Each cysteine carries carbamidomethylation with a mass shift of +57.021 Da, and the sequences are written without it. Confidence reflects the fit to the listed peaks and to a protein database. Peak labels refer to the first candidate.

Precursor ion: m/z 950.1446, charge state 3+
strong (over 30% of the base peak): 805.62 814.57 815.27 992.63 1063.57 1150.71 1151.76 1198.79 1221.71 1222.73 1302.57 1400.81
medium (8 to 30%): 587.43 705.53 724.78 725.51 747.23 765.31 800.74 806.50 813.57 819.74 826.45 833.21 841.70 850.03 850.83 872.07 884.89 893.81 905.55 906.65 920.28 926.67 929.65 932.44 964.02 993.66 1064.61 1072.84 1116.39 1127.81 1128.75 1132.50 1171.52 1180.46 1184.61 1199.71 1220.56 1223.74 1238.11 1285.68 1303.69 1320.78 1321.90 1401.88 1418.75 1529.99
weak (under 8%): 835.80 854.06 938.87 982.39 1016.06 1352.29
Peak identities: y6 at 705.53, y8 +SL at 905.55, y9 +S at 992.63, y10 +A at 1063.57, y11 +S at 1150.71, y12 +A at 1221.71, y13 +V at 1320.78, b5 at 587.43, b7 +PE at 813.57, b8 +L at 926.67, b10 +SN at 1127.81, b11 +A at 1198.79, b12 +S at 1285.68, b13 +D at 1400.81, b14^2 +K at 765.31, b15^2 +V at 814.57, b16^2 +A at 850.03, b17^2 +S at 893.81, b20^2 +ASS at 1016.06, b21^2 +L at 1072.84, b22^2 +S at 1116.39, b23^2 +Q at 1180.46, b25^2 +DE at 1302.57, b15-H2O^2 at 805.62, b18-H2O^2 at 920.28, y8 iso1 at 906.65, y9 iso1 at 993.66, y10 iso1 at 1064.61, b10 iso1 at 1128.75, y11 iso1 at 1151.76, b11 iso1 at 1199.71, y12 iso1 at 1222.73, y13 iso1 at 1321.90, b13 iso1 at 1401.88
Ranking: {"SETIRPELSNASDKVASASSLSQDEVK": "99%"}
Formula: C117H198N34O48
Mass error: +0.8 ppm
Share of listed intensity explained: 70%
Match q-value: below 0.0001
From protein: HTH-type transcriptional regulator MgrA (mgrA, P0C1S0)
Organism: Staphylococcus aureus
Stretches of unproven order: S1-R5, P6-E7, S9-N10, D24-E25, V26-K27

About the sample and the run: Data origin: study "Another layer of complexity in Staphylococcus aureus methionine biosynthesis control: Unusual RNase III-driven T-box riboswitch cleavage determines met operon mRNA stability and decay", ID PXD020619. Organism: Staphylococcus aureus subsp. aureus str. Newman. Digestion was done with trypsin. The fragments were produced by CID. Fragment m/z values are accurate only to about 0.5.